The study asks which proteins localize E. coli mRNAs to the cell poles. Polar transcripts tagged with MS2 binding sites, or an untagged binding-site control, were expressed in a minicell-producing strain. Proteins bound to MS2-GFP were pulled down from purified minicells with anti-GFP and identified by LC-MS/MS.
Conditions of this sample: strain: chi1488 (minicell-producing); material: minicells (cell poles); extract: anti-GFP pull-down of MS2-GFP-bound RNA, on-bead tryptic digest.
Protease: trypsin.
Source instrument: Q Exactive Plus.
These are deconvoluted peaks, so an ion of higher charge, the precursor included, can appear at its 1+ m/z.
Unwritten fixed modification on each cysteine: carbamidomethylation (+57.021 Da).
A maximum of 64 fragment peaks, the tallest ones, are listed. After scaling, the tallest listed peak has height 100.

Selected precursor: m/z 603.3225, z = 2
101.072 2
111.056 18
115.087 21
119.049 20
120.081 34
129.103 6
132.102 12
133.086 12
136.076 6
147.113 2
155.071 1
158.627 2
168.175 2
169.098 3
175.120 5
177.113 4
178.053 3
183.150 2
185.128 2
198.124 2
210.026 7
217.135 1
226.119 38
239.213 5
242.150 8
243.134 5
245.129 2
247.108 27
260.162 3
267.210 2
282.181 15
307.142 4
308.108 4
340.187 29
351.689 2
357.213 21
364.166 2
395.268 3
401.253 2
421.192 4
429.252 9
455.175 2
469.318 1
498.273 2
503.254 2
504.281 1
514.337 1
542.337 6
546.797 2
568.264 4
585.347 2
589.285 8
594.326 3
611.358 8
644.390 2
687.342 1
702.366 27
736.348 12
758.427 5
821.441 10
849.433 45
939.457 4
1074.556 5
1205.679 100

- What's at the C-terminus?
  That is leucine or isoleucine (L/I).

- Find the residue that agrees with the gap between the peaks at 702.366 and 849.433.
  The separation is 147.067, consistent with phenylalanine (F) at residue mass 147.068.

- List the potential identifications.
    LPALFCFPQI	99%

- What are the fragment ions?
  Q immonium = 101.072, F immonium = 120.081, y1 = 132.102, a2 = 183.150, y2-H2O = 242.150, y2-NH3 = 243.134, y2 = 260.162, b3 = 282.181, y3-NH3 = 340.187, y3 = 357.213, b4 = 395.268, int LFC = 421.192, int PALF = 429.252, int FCF = 455.175, y4 = 504.281, a5 = 514.337, b5 = 542.337, int PALFC = 589.285, p-H2O++ = 594.326, b6 = 702.366, int PALFCF = 736.348, a7 = 821.441, b7 = 849.433, b9 = 1074.556

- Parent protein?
  Biosynthetic arginine decarboxylase (speA, Q8XCX9), residues 86 to 95.

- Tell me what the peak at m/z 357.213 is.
  The peak at m/z 357.213 belongs to y3, i.e. the last 3 residues (PQI), charge 1+.

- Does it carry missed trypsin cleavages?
  Zero missed sites.